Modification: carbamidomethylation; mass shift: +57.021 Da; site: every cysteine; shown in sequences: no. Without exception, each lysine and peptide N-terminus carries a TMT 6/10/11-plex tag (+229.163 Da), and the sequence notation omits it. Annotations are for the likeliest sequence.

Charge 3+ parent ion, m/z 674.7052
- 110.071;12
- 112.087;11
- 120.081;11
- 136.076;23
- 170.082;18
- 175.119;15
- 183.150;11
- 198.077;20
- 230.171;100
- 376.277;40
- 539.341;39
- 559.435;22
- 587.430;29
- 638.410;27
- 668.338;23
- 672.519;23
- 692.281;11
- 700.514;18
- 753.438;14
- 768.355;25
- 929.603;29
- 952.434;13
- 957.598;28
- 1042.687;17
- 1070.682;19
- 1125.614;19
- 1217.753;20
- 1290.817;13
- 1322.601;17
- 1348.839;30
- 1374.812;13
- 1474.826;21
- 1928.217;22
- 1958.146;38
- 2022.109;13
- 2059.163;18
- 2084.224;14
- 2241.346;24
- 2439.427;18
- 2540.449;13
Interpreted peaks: y1 +R = 175.119, y5 = 692.281, y7 +FI = 952.434, y10 +PCI = 1322.601, b1 +K = 587.430, b2 +L = 700.514, b4 +PC = 957.598, b5 +I = 1070.682, b6 +F = 1217.753, a1 = 559.435, a2 = 672.519, a4 = 929.603, a5 = 1042.687, precursor = 2022.109, imm(R-NH3) = 112.087, imm(F) = 120.081, intact tag = 230.171
Proposed peptides: {"KLPCIFICENNR": "99%"}
Mods: only the fixed ones
Chemical formula: C83[13C]8H150N22[15N]2O23S2
Calculated mass: 2021.0956 Da
Bonds covered: 7 of 11
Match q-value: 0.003
Source protein: Pyruvate dehydrogenase E1 component subunit alpha, somatic form, mitochondrial (PDHA1, P08559)
Position in protein: 215-226
Taxon: Homo sapiens
Precursor neutral mass: 2021.094 Da
Termini: one end was not made by the enzyme
Residues whose order the peaks leave open: P3-C4, C8-N11

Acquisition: The biological material was derived from Homo sapiens. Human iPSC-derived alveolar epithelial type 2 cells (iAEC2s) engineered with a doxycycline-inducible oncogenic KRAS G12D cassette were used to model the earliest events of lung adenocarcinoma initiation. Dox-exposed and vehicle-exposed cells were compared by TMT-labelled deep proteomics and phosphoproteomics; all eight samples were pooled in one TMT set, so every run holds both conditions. Experimental condition: strain: iPSC line with NKX2-1 GFP and SFTPC tdTomato reporters; material: iPSC-derived alveolar epithelial type 2 cells; genotype: doxycycline-inducible KRAS G12D in AAVS1; extract: whole proteome; tmt mix: doxycycline vs vehicle. The proteins were cleaved with trypsin. Note that the instrument was Q Exactive HF-X. Charge deconvolution was applied to those fragments whose charge was readable.